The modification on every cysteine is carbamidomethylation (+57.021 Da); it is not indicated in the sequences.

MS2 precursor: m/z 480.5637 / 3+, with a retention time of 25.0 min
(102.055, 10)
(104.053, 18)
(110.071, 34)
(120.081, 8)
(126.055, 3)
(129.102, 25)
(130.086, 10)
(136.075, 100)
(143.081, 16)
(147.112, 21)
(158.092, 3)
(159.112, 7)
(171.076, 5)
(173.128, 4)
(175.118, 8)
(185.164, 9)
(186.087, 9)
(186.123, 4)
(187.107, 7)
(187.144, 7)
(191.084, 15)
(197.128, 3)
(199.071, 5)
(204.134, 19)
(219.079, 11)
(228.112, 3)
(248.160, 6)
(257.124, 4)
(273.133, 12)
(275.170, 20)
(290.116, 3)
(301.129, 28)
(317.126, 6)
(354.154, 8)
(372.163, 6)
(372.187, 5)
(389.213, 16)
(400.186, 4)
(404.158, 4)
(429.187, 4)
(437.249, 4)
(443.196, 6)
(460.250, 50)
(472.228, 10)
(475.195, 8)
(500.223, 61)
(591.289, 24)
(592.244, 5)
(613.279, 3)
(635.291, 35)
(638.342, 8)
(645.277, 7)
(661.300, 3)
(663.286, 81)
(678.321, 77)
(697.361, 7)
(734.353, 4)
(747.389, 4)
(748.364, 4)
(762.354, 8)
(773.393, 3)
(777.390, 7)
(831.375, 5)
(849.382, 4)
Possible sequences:
- HYAAGYVSMANAGK, probability 99%
Modified residues: none
Chemical formula: C63H94N18O19S
Monoisotopic mass: 1438.6663 Da
Precursor error: +2.0 ppm
Cleavages seen: 11 of 13
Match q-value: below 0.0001
Stretches of unproven order: H1-Y2, A4-G5
Assigned peaks:
104.053	imm M
110.071	imm H
129.102	y1-H2O
130.086	y1-NH3
136.075	imm Y
143.081	internal AA
147.112	y1
158.092	internal AN-CO
186.087	internal AN
186.123	y2-H2O
187.107	y2-NH3
191.084	internal SM-CO
204.134	y2
219.079	internal SM
257.124	internal ANA
273.133	a2
275.170	y3
290.116	internal SMA
301.129	b2
317.126	internal MAN
354.154	b3-H2O
372.163	b3
372.187	y4-NH3
389.213	y4
404.158	internal SMAN
460.250	y5
472.228	a5
500.223	b5
591.289	y6
635.291	a6
645.277	b6-H2O
661.300	y7-NH3
663.286	b6
678.321	y7
762.354	b7
777.390	y8
831.375	b8-H2O
849.382	b8

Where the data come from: The sample was sourced from Actinia fragacea. The protease here was trypsin. Acquired on Q Exactive HF.